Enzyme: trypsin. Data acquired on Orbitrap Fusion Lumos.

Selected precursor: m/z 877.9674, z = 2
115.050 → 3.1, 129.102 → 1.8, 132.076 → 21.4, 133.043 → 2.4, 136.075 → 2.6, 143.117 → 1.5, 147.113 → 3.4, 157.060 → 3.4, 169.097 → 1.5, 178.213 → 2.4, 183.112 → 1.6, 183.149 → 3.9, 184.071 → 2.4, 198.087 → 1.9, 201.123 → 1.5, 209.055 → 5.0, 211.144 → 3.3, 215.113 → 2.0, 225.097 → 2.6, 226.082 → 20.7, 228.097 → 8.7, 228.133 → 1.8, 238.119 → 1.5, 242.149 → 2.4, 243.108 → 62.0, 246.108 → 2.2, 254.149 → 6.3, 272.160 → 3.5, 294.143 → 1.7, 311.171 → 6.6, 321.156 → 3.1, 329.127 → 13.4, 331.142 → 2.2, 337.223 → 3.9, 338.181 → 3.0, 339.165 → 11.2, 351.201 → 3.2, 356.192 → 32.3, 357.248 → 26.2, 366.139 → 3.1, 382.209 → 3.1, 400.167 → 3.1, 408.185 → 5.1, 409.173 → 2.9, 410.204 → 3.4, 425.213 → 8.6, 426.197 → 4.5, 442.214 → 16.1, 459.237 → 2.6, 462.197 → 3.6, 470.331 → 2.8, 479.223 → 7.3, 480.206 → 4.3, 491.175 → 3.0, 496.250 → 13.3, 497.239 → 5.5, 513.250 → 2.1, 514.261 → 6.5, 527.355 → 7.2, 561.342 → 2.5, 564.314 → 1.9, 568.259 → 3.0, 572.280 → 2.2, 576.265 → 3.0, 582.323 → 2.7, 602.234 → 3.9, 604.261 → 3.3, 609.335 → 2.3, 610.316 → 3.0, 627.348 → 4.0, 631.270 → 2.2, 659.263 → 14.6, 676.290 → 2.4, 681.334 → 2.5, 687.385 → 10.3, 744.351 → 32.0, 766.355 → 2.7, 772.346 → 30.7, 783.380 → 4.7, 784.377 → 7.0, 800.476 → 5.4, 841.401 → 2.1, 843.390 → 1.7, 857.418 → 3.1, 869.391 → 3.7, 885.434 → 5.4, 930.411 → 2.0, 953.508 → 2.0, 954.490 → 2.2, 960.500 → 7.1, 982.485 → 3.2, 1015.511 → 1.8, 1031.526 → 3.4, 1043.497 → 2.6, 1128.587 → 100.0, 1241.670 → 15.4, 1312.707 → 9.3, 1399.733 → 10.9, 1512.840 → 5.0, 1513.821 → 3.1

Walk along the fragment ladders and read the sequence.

The precursor, m/z 877.9674 with charge state 2+, has neutral mass 1753.920 Da.

Start at 19.018 (water plus a proton) and follow the y series from the C-terminus:
y1 147.113: +128.095 = K
y3 357.248: +210.135 = a gap, perhaps L/I + P
y4 470.331: +113.083 = L/I
y5 527.355: +57.024 = G
y6 687.385: +160.030 = C(+57.02)
y7 800.476: +113.091 = L/I
y8 960.500: +160.024 = C(+57.02)
y9 1031.526: +71.026 = A
y10 1128.587: +97.061 = P
y11 1241.670: +113.083 = L/I
y12 1312.707: +71.037 = A
y13 1399.733: +87.026 = S
Taking the last y ion from MH+ leaves 355.19 = residues not identified by this step

Stepping through the b ions from the N-terminus, beginning from a proton (1.007):
b2 243.108: +242.101 = a gap, perhaps N + Q
b3 356.192: +113.084 = L/I
b5 514.261: +158.069 = a gap, perhaps A + S, or G + T
b6 627.348: +113.087 = L/I

These steps get as far as <242.101>LSALPAC[Carbamidomethyl]LC[Carbamidomethyl]GL<210.135>K, leaving the gaps open. Each L may be isoleucine.

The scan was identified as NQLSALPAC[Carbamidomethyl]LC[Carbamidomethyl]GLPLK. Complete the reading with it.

242.101: NQ, 242.102 by calculation
210.135: PL, 210.137 by calculation
Peptide mass: 1753.922 Da (calculated).

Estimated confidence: 99%
Fragment assignments: 1128.59 y10, 243.11 b2, 356.19 b3, 357.25 y3, 226.08 b2-NH3, 442.21 int(LPAC[Carbamidomethyl]), 1241.67 y11, 659.26 int(PAC[Carbamidomethyl]LC[Carbamidomethyl]G), 329.13 int(PAC[Carbamidomethyl]), 496.25 b5-H2O, 339.17 b3-NH3, 1399.73 y13, 687.39 y6, 1312.71 y12, 425.21 b4-H2O, 527.36 y5, 960.50 y8, 514.26 b5, 254.15 int(LSA-H2O), 497.24 b5-NH3, 800.48 y7, 426.20 b4-NH3, 627.35 b6, 183.15 int(LP-CO), 272.16 int(LSA), 1031.53 y9, 147.11 y1, 211.14 int(LP), 338.18 b3-H2O, 491.18 int(C[Carbamidomethyl]LC[Carbamidomethyl]G), 610.32 b6-NH3, 470.33 y4, 225.10 b2-H2O, 133.04 imm. C(cam), 242.15 int(QL), 609.34 b6-H2O, 331.14 int(LC[Carbamidomethyl]G), 215.11 a2, 129.10 y1-H2O, 183.11 int(LS-H2O), 201.12 int(LS), 169.10 int(PA)